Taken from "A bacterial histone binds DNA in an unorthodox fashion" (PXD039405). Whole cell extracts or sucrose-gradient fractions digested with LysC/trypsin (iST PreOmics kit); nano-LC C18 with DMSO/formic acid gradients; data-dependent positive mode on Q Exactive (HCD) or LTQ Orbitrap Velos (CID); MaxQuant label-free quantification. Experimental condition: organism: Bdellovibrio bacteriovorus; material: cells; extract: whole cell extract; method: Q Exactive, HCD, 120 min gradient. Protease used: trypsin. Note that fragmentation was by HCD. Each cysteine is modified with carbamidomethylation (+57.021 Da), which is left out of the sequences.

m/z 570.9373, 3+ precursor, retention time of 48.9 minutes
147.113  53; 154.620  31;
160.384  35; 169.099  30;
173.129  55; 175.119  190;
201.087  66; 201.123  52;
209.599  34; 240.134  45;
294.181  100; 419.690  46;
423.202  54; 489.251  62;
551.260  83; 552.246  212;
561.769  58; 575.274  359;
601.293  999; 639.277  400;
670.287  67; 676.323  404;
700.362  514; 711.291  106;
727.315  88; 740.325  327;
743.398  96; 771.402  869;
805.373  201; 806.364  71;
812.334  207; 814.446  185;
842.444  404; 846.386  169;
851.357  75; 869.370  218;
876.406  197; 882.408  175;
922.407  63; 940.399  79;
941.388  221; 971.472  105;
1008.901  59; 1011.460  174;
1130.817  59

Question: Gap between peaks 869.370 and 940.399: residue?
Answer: The observed gap, 71.029, agrees with the residue mass of alanine (A), 71.037.

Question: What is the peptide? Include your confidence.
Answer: IRDTDVAAETSEM(+15.99)TR
Match confidence: 0.99

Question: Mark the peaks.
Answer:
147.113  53 [?]; 154.620  31 [?];
160.384  35 [?]; 169.099  30 [?];
173.129  55 [?]; 175.119  190 [y1];
201.087  66 [internal-AE]; 201.123  52 [?];
209.599  34 [?]; 240.134  45 [?];
294.181  100 [?]; 419.690  46 [?];
423.202  54 [y3]; 489.251  62 [?];
551.260  83 [?]; 552.246  212 [y4];
561.769  58 [?]; 575.274  359 [?];
601.293  999 [b5]; 639.277  400 [y5];
670.287  67 [?]; 676.323  404 [y6-CH4SO];
700.362  514 [b6]; 711.291  106 [?];
727.315  88 [?]; 740.325  327 [y6];
743.398  96 [?]; 771.402  869 [b7];
805.373  201 [y7-CH4SO]; 806.364  71 [?];
812.334  207 [?]; 814.446  185 [a8];
842.444  404 [b8]; 846.386  169 [?];
851.357  75 [y7-H2O]; 869.370  218 [y7];
876.406  197 [y8-CH4SO]; 882.408  175 [?];
922.407  63 [y8-H2O]; 940.399  79 [y8];
941.388  221 [?]; 971.472  105 [b9];
1008.901  59 [?]; 1011.460  174 [?];
1130.817  59 [?]

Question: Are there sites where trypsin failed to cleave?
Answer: The enzyme failed to cut after R2, giving a count of 1.

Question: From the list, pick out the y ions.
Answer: y1, y3, y4, y5, y6, y7 and y8.

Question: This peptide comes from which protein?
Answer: Flagellin (B9G79_16260, A0A1Z3NC17, Bdellovibrio bacteriovorus), residues 236 to 250 (other genes whose proteins hold it: 4).